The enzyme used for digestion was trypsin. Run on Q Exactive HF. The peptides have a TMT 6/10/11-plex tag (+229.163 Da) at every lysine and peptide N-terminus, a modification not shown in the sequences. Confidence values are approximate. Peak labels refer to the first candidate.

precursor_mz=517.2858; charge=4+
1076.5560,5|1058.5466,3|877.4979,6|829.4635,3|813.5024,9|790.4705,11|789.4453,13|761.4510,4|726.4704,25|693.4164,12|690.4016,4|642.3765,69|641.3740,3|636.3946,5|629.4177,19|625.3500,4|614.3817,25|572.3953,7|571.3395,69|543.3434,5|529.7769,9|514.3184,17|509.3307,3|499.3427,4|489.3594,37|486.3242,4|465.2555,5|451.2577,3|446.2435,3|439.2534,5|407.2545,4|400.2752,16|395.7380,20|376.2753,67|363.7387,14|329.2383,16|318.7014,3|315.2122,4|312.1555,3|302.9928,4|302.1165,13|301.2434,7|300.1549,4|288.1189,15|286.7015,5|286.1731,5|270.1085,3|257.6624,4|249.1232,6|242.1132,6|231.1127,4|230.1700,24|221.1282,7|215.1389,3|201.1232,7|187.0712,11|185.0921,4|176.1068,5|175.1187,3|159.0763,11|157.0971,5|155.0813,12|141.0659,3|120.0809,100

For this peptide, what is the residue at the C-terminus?
Lysine [K].

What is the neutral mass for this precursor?
The neutral mass is 2065.114 Da, from (m/z − 1.00728) × 4.

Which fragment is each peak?
376.2753 = y1; 489.3594 = y2; 636.3946 = y3; 318.7014 = y3²⁺; 693.4164 = y4; 790.4705 = y5; 395.7380 = y5²⁺; 877.4979 = y6; 439.2534 = y6²⁺; 329.2383 = b1; 400.2752 = b2; 514.3184 = b3; 571.3395 = b4; 642.3765 = b5; 789.4453 = b6; 1076.5560 = b9; 572.3953 = y3-CH4SO; 286.7015 = y3-CH4SO²⁺; 629.4177 = y4-CH4SO; 726.4704 = y5-CH4SO; 363.7387 = y5-CH4SO²⁺; 813.5024 = y6-CH4SO; 407.2545 = y6-CH4SO²⁺; 625.3500 = b5-NH3; 1058.5466 = b9-H2O; 301.2434 = a1; 486.3242 = a3; 543.3434 = a4; 614.3817 = a5; 761.4510 = a6; 141.0659 = internal TG-H2O; 155.0813 = internal PG; 157.0971 = internal SP-CO; 159.0763 = internal TG; 185.0921 = internal SP; 187.0712 = internal GE; 201.1232 = internal IS; 221.1282 = internal FT-CO; 231.1127 = internal FT-H2O; 242.1132 = internal SPG; 249.1232 = internal FT; 270.1085 = internal TGE-H2O; 288.1189 = internal TGE; 300.1549 = internal GEI; 302.1165 = internal PGM[Oxidation]; 120.0809 = immonium F; 230.1700 = tag ion

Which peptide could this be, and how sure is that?
VANGAFTGEISPGM[Oxidation]IK
Estimated confidence: 99%

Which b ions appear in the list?
b1, b2, b3, b4, b5, b6 and b9.